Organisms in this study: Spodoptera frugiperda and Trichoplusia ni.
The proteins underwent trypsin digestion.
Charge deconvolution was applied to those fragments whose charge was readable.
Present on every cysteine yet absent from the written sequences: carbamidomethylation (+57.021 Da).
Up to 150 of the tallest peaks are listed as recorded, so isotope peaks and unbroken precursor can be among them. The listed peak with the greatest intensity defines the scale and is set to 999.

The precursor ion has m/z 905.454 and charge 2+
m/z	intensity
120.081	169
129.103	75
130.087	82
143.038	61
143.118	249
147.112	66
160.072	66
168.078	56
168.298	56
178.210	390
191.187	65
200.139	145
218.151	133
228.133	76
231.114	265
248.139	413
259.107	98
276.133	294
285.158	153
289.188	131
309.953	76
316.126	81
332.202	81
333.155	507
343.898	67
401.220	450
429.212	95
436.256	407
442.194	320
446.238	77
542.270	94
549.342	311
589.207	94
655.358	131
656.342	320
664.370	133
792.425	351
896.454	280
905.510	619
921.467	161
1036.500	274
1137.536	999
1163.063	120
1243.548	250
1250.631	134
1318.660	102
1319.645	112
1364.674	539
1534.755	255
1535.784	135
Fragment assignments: y1 = 147.112, y2 = 218.151, y3 = 289.188, y4 = 436.256, y5 = 549.342, y6 = 664.370, y8 = 792.425, y9 = 921.467, y10 = 1036.500, y11 = 1137.536, y12 = 1250.631, y13 = 1364.674, y15 = 1534.755, b2 = 276.133, b3 = 333.155, b4 = 446.238, y1-H2O = 129.103, y1-NH3 = 130.087, y2-H2O = 200.139, b2-NH3 = 259.107, b3-NH3 = 316.126, b4-NH3 = 429.212, b5-H2O = 542.270, b6-H2O = 655.358, b6-NH3 = 656.342, b12-H2O = 1243.548, a2 = 248.139, precursor-H2O²⁺ = 896.454, int. IN = 228.133, int. GIN = 285.158, imm. F = 120.081
Top candidate: QFGINLTDEGADIFAAK (0.99)
Calculated monoisotopic mass: 1808.8945 Da
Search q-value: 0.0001
From protein: Large ribosomal subunit protein uL15m (LOC113493479, A0A7E5VG64)
Residues: 133-149
Observed mass: 1808.893 Da